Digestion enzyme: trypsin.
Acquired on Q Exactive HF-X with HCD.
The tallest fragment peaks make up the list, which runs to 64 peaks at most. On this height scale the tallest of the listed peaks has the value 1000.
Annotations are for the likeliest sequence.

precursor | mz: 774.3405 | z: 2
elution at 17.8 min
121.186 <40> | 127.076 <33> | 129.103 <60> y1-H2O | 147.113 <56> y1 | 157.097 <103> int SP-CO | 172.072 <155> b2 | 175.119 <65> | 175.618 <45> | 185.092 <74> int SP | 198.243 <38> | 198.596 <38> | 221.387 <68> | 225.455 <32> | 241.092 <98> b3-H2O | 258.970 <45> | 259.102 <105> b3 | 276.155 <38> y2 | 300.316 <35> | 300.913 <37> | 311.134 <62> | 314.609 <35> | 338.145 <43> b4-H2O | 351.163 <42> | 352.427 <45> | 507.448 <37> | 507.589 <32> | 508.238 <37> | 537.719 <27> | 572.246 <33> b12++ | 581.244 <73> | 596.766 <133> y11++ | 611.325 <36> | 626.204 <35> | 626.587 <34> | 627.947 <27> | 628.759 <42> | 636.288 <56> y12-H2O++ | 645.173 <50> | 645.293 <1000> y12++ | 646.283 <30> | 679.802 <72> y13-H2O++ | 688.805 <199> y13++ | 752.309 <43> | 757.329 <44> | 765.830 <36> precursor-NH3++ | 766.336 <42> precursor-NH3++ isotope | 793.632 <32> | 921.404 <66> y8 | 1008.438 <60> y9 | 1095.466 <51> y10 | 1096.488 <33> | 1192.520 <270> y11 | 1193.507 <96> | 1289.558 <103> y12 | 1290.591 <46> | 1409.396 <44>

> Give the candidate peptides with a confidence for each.
GNSPPSSGEACREEK
Assignment confidence: almost certain

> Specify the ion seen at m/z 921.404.
m/z 921.404: y8, the last 8 residues (GEACREEK), charge 1+.